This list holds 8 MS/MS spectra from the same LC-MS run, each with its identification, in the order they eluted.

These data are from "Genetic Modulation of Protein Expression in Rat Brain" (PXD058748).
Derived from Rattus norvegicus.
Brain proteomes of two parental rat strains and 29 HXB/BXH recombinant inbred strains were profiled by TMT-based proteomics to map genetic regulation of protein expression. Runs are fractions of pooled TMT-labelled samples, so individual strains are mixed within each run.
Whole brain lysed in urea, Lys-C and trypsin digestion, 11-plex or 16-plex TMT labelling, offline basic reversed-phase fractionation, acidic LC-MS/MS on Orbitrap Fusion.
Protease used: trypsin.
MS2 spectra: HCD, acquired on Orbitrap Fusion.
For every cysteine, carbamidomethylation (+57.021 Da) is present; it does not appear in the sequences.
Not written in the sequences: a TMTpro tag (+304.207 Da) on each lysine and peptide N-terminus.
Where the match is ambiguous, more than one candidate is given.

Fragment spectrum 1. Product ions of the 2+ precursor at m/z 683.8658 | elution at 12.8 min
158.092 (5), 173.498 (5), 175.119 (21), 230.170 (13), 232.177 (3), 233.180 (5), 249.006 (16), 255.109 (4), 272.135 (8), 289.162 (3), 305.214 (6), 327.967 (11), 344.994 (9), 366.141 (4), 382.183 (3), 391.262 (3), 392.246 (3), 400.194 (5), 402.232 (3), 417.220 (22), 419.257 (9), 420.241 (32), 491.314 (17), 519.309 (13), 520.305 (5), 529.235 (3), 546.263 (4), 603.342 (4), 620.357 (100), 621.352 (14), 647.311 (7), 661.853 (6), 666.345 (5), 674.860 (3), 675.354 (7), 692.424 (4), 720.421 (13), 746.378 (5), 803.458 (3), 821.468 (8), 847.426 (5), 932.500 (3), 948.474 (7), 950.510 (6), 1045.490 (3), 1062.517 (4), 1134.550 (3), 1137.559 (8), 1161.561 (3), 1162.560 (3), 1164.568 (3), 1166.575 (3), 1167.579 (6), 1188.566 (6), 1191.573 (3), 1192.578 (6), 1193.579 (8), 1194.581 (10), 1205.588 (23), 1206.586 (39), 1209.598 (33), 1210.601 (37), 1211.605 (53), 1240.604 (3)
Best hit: NTTVTEQNR
Assignment confidence: secure, 99%
PTMs: only the fixed ones; Calculated monoisotopic mass: 1365.7173 Da; Backbone bonds with an ion: 8 of 8
What each peak is:
158.092 5 y1-NH3
173.498 5 none
175.119 21 y1
230.170 13 none
232.177 3 none
233.180 5 none
249.006 16 none
255.109 4 none
272.135 8 y2-NH3
289.162 3 y2
305.214 6 tag ion
327.967 11 none
344.994 9 none
366.141 4 none
382.183 3 none
391.262 3 a1
392.246 3 none
400.194 5 y3-NH3
402.232 3 none
417.220 22 y3
419.257 9 b1
420.241 32 none
491.314 17 none
519.309 13 none
520.305 5 b2
529.235 3 y4-NH3
546.263 4 y4
603.342 4 b3-H2O
620.357 100 none
621.352 14 b3
647.311 7 y5
661.853 6 none
666.345 5 none
674.860 3 p-H2O^2
675.354 7 p-NH3^2
692.424 4 a4
720.421 13 b4
746.378 5 y6
803.458 3 b5-H2O
821.468 8 b5
847.426 5 y7
932.500 3 b6-H2O
948.474 7 y8
950.510 6 b6
1045.490 3 none
1062.517 4 none
1134.550 3 none
1137.559 8 none
1161.561 3 none
1162.560 3 none
1164.568 3 none
1166.575 3 none
1167.579 6 none
1188.566 6 none
1191.573 3 none
1192.578 6 none
1193.579 8 none
1194.581 10 none
1205.588 23 none
1206.586 39 none
1209.598 33 none
1210.601 37 none
1211.605 53 none
1240.604 3 none

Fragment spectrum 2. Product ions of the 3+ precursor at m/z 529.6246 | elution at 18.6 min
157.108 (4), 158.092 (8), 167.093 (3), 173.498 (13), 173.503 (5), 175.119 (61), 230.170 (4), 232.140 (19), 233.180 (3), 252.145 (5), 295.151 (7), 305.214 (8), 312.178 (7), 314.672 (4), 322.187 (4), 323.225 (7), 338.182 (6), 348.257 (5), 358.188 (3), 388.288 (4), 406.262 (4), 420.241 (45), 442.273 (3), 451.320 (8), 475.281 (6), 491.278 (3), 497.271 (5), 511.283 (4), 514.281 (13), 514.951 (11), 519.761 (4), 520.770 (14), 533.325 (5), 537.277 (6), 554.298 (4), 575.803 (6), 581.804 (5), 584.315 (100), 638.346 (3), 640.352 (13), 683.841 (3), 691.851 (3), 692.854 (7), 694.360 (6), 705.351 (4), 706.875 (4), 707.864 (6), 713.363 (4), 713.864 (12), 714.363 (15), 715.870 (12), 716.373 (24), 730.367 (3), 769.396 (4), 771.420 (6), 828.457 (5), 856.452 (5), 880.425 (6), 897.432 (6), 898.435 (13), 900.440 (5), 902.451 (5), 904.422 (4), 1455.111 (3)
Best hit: DLREESQLHR
Assignment confidence: secure, 99%
PTMs: only the fixed ones; Calculated monoisotopic mass: 1585.8497 Da; Backbone bonds with an ion: 8 of 9
What each peak is:
157.108 4 y1-H2O
158.092 8 y1-NH3
167.093 3 none
173.498 13 none
173.503 5 none
175.119 61 y1
230.170 4 none
232.140 19 none
233.180 3 none
252.145 5 none
295.151 7 y2-NH3
305.214 8 tag ion
312.178 7 y2
314.672 4 none
322.187 4 none
323.225 7 none
338.182 6 none
348.257 5 none
358.188 3 none
388.288 4 none
406.262 4 none
420.241 45 b1
442.273 3 none
451.320 8 none
475.281 6 none
491.278 3 none
497.271 5 none
511.283 4 none
514.281 13 none
514.951 11 none
519.761 4 none
520.770 14 none
533.325 5 b2
537.277 6 none
554.298 4 none
575.803 6 y9-NH3^2
581.804 5 b7^2
584.315 100 y9^2
638.346 3 b8^2
640.352 13 y5
683.841 3 none
691.851 3 none
692.854 7 none
694.360 6 none
705.351 4 none
706.875 4 b9^2
707.864 6 none
713.363 4 none
713.864 12 none
714.363 15 none
715.870 12 none
716.373 24 none
730.367 3 none
769.396 4 y6
771.420 6 none
828.457 5 none
856.452 5 none
880.425 6 y7-H2O
897.432 6 none
898.435 13 y7
900.440 5 none
902.451 5 none
904.422 4 none
1455.111 3 none

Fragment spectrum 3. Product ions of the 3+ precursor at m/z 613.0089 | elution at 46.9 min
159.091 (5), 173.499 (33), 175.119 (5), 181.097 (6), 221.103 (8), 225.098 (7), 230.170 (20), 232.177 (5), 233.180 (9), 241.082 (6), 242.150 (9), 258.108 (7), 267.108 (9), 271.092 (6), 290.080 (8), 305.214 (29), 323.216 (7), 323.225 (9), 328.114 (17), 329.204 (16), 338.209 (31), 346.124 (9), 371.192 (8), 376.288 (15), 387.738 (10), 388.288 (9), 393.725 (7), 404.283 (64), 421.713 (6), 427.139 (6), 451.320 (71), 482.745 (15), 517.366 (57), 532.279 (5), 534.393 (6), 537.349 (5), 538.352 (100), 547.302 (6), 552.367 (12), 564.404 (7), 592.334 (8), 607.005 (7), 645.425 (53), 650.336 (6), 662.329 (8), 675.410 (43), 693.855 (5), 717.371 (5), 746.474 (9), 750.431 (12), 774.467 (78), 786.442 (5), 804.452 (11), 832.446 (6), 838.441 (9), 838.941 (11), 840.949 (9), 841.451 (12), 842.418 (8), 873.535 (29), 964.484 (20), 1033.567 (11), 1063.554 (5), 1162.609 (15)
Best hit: VLQEVCEHSK
Assignment confidence: secure, 99%
PTMs: only the fixed ones; Calculated monoisotopic mass: 1836.0061 Da; Backbone bonds with an ion: 9 of 9
What each peak is:
159.091 5 none
173.499 33 none
175.119 5 none
181.097 6 none
221.103 8 none
225.098 7 int(HS)
230.170 20 none
232.177 5 none
233.180 9 none
241.082 6 none
242.150 9 int(LQ)
258.108 7 int(QE)
267.108 9 int(EH)
271.092 6 none
290.080 8 int(CE)
305.214 29 tag ion
323.216 7 none
323.225 9 none
328.114 17 none
329.204 16 y3-H2O^2
338.209 31 y3^2
346.124 9 none
371.192 8 int(LQE)
376.288 15 a1
387.738 10 none
388.288 9 none
393.725 7 y4-H2O^2
404.283 64 b1
421.713 6 none
427.139 6 int(CEH)
451.320 71 y1
482.745 15 y5^2
517.366 57 b2
532.279 5 y6^2
534.393 6 none
537.349 5 none
538.352 100 y2
547.302 6 none
552.367 12 none
564.404 7 none
592.334 8 none
607.005 7 p-H2O^3
645.425 53 b3
650.336 6 b8^2
662.329 8 none
675.410 43 y3
693.855 5 b9^2
717.371 5 y9^2
746.474 9 a4
750.431 12 none
774.467 78 b4
786.442 5 y4-H2O
804.452 11 y4
832.446 6 none
838.441 9 none
838.941 11 none
840.949 9 none
841.451 12 none
842.418 8 none
873.535 29 b5
964.484 20 y5
1033.567 11 b6
1063.554 5 y6
1162.609 15 b7

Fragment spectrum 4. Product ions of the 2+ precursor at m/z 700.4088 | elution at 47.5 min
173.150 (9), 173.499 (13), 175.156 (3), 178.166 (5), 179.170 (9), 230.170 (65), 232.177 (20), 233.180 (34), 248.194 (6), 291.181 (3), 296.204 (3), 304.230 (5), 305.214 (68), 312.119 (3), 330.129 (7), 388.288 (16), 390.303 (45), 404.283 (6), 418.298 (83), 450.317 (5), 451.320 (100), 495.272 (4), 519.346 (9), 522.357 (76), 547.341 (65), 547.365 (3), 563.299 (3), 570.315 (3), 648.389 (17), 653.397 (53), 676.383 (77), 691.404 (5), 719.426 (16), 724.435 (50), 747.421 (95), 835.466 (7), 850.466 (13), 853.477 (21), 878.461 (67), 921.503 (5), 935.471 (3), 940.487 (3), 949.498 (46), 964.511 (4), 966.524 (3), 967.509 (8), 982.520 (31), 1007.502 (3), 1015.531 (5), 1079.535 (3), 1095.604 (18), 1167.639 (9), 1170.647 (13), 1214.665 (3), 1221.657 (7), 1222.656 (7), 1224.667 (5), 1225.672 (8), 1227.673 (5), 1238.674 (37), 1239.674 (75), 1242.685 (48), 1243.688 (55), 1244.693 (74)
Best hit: LEEAMAK
Assignment confidence: secure, 99%
PTMs: only the fixed ones; Calculated monoisotopic mass: 1398.8038 Da; Backbone bonds with an ion: 6 of 6
What each peak is:
173.150 9 none
173.499 13 none
175.156 3 none
178.166 5 none
179.170 9 none
230.170 65 none
232.177 20 none
233.180 34 none
248.194 6 none
291.181 3 none
296.204 3 none
304.230 5 none
305.214 68 tag ion
312.119 3 int(EEA-H2O)
330.129 7 int(EEA)
388.288 16 none
390.303 45 a1
404.283 6 none
418.298 83 b1
450.317 5 none
451.320 100 y1
495.272 4 none
519.346 9 a2
522.357 76 y2
547.341 65 b2
547.365 3 none
563.299 3 none
570.315 3 none
648.389 17 a3
653.397 53 y3
676.383 77 b3
691.404 5 p-H2O^2
719.426 16 a4
724.435 50 y4
747.421 95 b4
835.466 7 y5-H2O
850.466 13 a5
853.477 21 y5
878.461 67 b5
921.503 5 a6
935.471 3 none
940.487 3 none
949.498 46 b6
964.511 4 y6-H2O
966.524 3 none
967.509 8 none
982.520 31 y6
1007.502 3 none
1015.531 5 none
1079.535 3 none
1095.604 18 none
1167.639 9 none
1170.647 13 none
1214.665 3 none
1221.657 7 none
1222.656 7 none
1224.667 5 none
1225.672 8 none
1227.673 5 none
1238.674 37 none
1239.674 75 none
1242.685 48 none
1243.688 55 none
1244.693 74 none

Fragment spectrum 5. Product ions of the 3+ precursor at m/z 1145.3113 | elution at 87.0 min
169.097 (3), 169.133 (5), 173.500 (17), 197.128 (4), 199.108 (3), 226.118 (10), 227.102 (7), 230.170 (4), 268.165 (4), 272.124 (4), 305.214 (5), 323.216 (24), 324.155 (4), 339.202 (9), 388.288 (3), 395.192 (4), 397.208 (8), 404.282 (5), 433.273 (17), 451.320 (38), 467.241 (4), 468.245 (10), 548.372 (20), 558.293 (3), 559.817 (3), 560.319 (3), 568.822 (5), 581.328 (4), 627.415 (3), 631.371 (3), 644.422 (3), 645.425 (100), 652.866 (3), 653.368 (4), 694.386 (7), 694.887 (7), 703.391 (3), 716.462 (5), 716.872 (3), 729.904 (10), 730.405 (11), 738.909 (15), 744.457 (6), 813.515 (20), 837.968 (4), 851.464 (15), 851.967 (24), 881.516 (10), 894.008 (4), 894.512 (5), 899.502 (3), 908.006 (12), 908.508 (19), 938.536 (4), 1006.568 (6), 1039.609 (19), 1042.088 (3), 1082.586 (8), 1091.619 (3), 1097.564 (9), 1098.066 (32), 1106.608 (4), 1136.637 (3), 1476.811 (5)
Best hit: QPTLHGPTPATAPQLPVAEALPEPAPPK
Assignment confidence: secure, 99%
PTMs: only the fixed ones; Calculated monoisotopic mass: 3432.9266 Da; Backbone bonds with an ion: 17 of 27
What each peak is:
169.097 3 int(PA)
169.133 5 int(PV-CO)
173.500 17 none
197.128 4 int(PV)
199.108 3 int(PT)
226.118 10 int(PQ)
227.102 7 int(PE)
230.170 4 none
268.165 4 int(PVA)
272.124 4 int(AEA)
305.214 5 tag ion
323.216 24 y3^2
324.155 4 int(PEP)
339.202 9 int(PQL)
388.288 3 none
395.192 4 int(PEPA)
397.208 8 int(PVAE)
404.282 5 none
433.273 17 b1
451.320 38 y1
467.241 4 none
468.245 10 int(PTPAT)
548.372 20 y2
558.293 3 none
559.817 3 b8-H2O^2
560.319 3 b8-H2O^2 iso1
568.822 5 b8^2
581.328 4 int(PVAEAL)
627.415 3 y3-H2O
631.371 3 b3
644.422 3 none
645.425 100 y3
652.866 3 b10^2
653.368 4 b10^2 iso1
694.386 7 b11-H2O^2
694.887 7 b11-H2O^2 iso1
703.391 3 b11^2
716.462 5 y4
716.872 3 none
729.904 10 b12-H2O^2
730.405 11 b12-H2O^2 iso1
738.909 15 b12^2
744.457 6 b4
813.515 20 y5
837.968 4 none
851.464 15 b14^2
851.967 24 b14^2 iso1
881.516 10 b5
894.008 4 none
894.512 5 none
899.502 3 none
908.006 12 b15^2
908.508 19 b15^2 iso1
938.536 4 b6
1006.568 6 y17-NH3^2
1039.609 19 y7
1042.088 3 none
1082.586 8 none
1091.619 3 none
1097.564 9 none
1098.066 32 none
1106.608 4 none
1136.637 3 b8
1476.811 5 b12

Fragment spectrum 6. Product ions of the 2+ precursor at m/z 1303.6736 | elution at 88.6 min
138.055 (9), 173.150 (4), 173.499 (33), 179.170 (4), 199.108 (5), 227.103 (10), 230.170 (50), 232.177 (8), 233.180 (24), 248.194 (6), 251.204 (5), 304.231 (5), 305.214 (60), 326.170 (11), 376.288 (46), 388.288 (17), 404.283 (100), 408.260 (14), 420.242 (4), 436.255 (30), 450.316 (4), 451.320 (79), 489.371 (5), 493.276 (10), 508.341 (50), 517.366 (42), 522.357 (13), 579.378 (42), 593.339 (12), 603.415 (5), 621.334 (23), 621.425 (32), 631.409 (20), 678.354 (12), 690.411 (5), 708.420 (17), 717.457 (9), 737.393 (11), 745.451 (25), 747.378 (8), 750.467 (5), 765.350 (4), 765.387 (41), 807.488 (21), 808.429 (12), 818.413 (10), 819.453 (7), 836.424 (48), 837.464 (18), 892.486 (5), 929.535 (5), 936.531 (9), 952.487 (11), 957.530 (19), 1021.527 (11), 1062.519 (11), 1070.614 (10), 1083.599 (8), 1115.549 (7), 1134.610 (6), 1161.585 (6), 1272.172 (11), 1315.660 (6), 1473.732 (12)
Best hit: MGQGSAPEVNFTFEGEIGK
Assignment confidence: secure, 99%
PTMs: only the fixed ones; Calculated monoisotopic mass: 2605.3343 Da; Backbone bonds with an ion: 15 of 18
What each peak is:
138.055 9 none
173.150 4 none
173.499 33 none
179.170 4 none
199.108 5 none
227.103 10 none
230.170 50 none
232.177 8 none
233.180 24 none
248.194 6 none
251.204 5 none
304.231 5 none
305.214 60 tag ion
326.170 11 int(PEV)
376.288 46 none
388.288 17 none
404.283 100 none
408.260 14 a1
420.242 4 none
436.255 30 b1
450.316 4 none
451.320 79 y1
489.371 5 none
493.276 10 b2
508.341 50 y2
517.366 42 none
522.357 13 none
579.378 42 none
593.339 12 a3
603.415 5 y3-H2O
621.334 23 b3
621.425 32 y3
631.409 20 none
678.354 12 b4
690.411 5 none
708.420 17 none
717.457 9 none
737.393 11 a5
745.451 25 none
747.378 8 b5-H2O
750.467 5 y4
765.350 4 none
765.387 41 b5
807.488 21 y5
808.429 12 a6
818.413 10 b6-H2O
819.453 7 none
836.424 48 b6
837.464 18 none
892.486 5 none
929.535 5 none
936.531 9 y6
952.487 11 none
957.530 19 none
1021.527 11 none
1062.519 11 b8
1070.614 10 none
1083.599 8 y7
1115.549 7 none
1134.610 6 none
1161.585 6 b9
1272.172 11 none
1315.660 6 none
1473.732 12 none

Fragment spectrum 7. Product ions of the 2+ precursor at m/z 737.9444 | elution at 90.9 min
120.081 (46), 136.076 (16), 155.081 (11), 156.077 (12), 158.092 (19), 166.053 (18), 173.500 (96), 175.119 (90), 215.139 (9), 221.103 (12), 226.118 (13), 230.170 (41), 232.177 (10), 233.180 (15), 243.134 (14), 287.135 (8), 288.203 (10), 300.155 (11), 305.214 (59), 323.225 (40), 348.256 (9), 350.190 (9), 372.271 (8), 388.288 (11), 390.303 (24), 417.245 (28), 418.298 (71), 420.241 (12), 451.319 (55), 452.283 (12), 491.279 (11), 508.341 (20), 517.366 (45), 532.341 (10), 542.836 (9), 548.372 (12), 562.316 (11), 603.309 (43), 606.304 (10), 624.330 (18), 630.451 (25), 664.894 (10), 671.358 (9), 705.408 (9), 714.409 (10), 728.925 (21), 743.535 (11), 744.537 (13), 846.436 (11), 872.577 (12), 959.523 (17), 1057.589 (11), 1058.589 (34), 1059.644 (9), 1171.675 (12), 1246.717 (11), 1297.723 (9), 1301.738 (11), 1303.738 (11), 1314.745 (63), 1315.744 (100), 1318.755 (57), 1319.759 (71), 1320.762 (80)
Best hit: LVILEGELER
Assignment confidence: secure, 99%
PTMs: only the fixed ones; Calculated monoisotopic mass: 1473.8727 Da; Backbone bonds with an ion: 7 of 9
What each peak is:
120.081 46 none
136.076 16 none
155.081 11 none
156.077 12 none
158.092 19 y1-NH3
166.053 18 none
173.500 96 none
175.119 90 y1
215.139 9 none
221.103 12 none
226.118 13 none
230.170 41 none
232.177 10 none
233.180 15 none
243.134 14 none
287.135 8 y2-NH3
288.203 10 none
300.155 11 int(LEG)
305.214 59 tag ion
323.225 40 none
348.256 9 none
350.190 9 none
372.271 8 none
388.288 11 none
390.303 24 a1
417.245 28 y3
418.298 71 b1
420.241 12 none
451.319 55 none
452.283 12 none
491.279 11 none
508.341 20 none
517.366 45 b2
532.341 10 none
542.836 9 none
548.372 12 none
562.316 11 none
603.309 43 y5
606.304 10 none
624.330 18 none
630.451 25 b3
664.894 10 none
671.358 9 none
705.408 9 none
714.409 10 none
728.925 21 none
743.535 11 b4
744.537 13 none
846.436 11 none
872.577 12 b5
959.523 17 none
1057.589 11 y9
1058.589 34 none
1059.644 9 none
1171.675 12 none
1246.717 11 none
1297.723 9 none
1301.738 11 none
1303.738 11 none
1314.745 63 none
1315.744 100 none
1318.755 57 none
1319.759 71 none
1320.762 80 none

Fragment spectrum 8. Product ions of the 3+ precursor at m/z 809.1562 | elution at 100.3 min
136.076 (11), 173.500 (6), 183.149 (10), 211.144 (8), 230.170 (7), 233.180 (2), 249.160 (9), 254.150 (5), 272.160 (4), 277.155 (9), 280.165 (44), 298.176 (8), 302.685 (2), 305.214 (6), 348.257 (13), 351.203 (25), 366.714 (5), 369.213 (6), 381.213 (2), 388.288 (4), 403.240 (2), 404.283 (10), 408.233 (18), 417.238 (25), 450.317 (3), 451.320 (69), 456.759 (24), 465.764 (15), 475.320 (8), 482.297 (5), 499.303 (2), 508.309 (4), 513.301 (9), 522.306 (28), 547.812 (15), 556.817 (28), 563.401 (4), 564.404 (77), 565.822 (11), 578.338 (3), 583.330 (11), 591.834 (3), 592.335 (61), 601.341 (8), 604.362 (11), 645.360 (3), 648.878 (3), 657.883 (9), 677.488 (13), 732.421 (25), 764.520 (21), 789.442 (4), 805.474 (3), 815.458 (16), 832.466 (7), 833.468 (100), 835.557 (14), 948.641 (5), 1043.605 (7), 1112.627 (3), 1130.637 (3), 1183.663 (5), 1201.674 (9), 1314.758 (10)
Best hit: VAEQTPLSALYLASLIK
Assignment confidence: secure, 99%
PTMs: only the fixed ones; Calculated monoisotopic mass: 2424.4489 Da; Backbone bonds with an ion: 15 of 16
What each peak is:
136.076 11 immonium Y
173.500 6 none
183.149 10 int(PL-CO)
211.144 8 int(PL)
230.170 7 none
233.180 2 none
249.160 9 int(LY-CO)
254.150 5 int(LSA-H2O)
272.160 4 int(LSA)
277.155 9 int(LY)
280.165 44 int(PLS-H2O)
298.176 8 int(PLS)
302.685 2 none
305.214 6 tag ion
348.257 13 none
351.203 25 none
366.714 5 none
369.213 6 int(PLSA)
381.213 2 none
388.288 4 none
403.240 2 none
404.283 10 b1
408.233 18 none
417.238 25 none
450.317 3 none
451.320 69 y1
456.759 24 none
465.764 15 none
475.320 8 b2
482.297 5 int(PLSAL)
499.303 2 none
508.309 4 none
513.301 9 none
522.306 28 none
547.812 15 none
556.817 28 none
563.401 4 none
564.404 77 y2
565.822 11 none
578.338 3 none
583.330 11 none
591.834 3 none
592.335 61 none
601.341 8 none
604.362 11 b3
645.360 3 int(PLSALY)
648.878 3 none
657.883 9 none
677.488 13 y3
732.421 25 b4
764.520 21 y4
789.442 4 none
805.474 3 a5
815.458 16 b5-H2O
832.466 7 none
833.468 100 b5
835.557 14 y5
948.641 5 y6
1043.605 7 b7
1112.627 3 b8-H2O
1130.637 3 b8
1183.663 5 b9-H2O
1201.674 9 b9
1314.758 10 b10